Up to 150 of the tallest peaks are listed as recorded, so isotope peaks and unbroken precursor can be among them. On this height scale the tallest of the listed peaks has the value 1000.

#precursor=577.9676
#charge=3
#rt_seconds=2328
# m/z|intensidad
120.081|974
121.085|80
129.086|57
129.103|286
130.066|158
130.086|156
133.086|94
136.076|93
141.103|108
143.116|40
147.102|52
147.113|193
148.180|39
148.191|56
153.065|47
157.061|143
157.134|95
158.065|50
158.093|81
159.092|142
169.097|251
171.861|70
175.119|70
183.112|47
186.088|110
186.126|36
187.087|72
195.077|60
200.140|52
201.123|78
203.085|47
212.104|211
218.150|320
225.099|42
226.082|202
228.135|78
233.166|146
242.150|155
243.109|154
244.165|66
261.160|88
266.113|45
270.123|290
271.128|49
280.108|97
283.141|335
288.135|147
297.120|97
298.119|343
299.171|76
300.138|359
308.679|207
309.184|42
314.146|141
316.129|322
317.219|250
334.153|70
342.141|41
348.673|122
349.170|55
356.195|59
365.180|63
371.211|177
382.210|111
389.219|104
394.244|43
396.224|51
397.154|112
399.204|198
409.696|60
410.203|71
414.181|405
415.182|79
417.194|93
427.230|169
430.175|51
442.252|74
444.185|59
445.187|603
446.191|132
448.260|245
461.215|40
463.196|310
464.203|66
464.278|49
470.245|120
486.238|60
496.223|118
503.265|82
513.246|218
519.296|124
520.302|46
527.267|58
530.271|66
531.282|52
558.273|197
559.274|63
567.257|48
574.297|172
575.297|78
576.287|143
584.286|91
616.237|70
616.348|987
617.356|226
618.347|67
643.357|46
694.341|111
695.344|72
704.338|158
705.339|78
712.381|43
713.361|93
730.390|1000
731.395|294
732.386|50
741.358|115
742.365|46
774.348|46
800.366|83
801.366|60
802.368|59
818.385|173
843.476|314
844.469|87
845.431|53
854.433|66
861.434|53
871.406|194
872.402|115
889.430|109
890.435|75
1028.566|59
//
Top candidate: EWFLQNAINPAMVAK 0.99
Bond coverage: 13 of 14
Protein: Glucose-6-phosphate isomerase (M513_06373, A0A085M671)
Organism: Trichuris suis
Order not fixed by the main ion series: E1-W2
Peak labels:
120.081 → F immonium
121.085 → F immonium isotope
129.103 → y1-H2O
130.086 → y1-NH3
141.103 → int(PA-CO)
147.113 → y1
158.093 → int(NA-CO)
159.092 → W immonium
169.097 → int(PA)
186.088 → int(NA)
200.140 → y2-H2O
201.123 → y2-NH3
203.085 → int(AM)
212.104 → int(NP)
218.150 → y2
228.135 → int(IN)
233.166 → int(FL-CO)
242.150 → int(LQ)
243.109 → int(QN)
261.160 → int(FL)
283.141 → int(NPA)
288.135 → a2
298.119 → b2-H2O
299.171 → int(NAI)
300.138 → int(PAM)
308.679 → y6(2+)
309.184 → y6(2+) isotope
314.146 → int(QNA)
316.129 → b2
317.219 → y3
334.153 → int(WF)
356.195 → int(LQN)
389.219 → int(FLQ)
396.224 → int(AINP)
399.204 → int(PAMV)
414.181 → int(NPAM)
415.182 → int(NPAM) isotope
427.230 → int(LQNA)
445.187 → b3-H2O
446.191 → b3-H2O isotope
448.260 → y4
463.196 → b3
464.203 → b3 isotope
470.245 → int(PAMVA)
503.265 → int(FLQN)
519.296 → y5
520.302 → y5 isotope
558.273 → b4-H2O
559.274 → b4-H2O isotope
575.297 → int(WFLQ)
576.287 → b4
616.348 → y6
617.356 → y6 isotope
704.338 → b5
705.339 → b5 isotope
713.361 → y7-NH3
730.390 → y7
731.395 → y7 isotope
800.366 → b6-H2O
801.366 → b6-H2O isotope
802.368 → b6-H2O 2nd isotope
818.385 → b6
843.476 → y8
871.406 → b7-H2O
872.402 → b7-H2O isotope
889.430 → b7
890.435 → b7 isotope
1028.566 → y10

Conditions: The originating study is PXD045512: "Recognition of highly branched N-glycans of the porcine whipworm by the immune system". Sample source (organism): Trichuris suis. Proteins were digested with trypsin. Recorded on Q Exactive.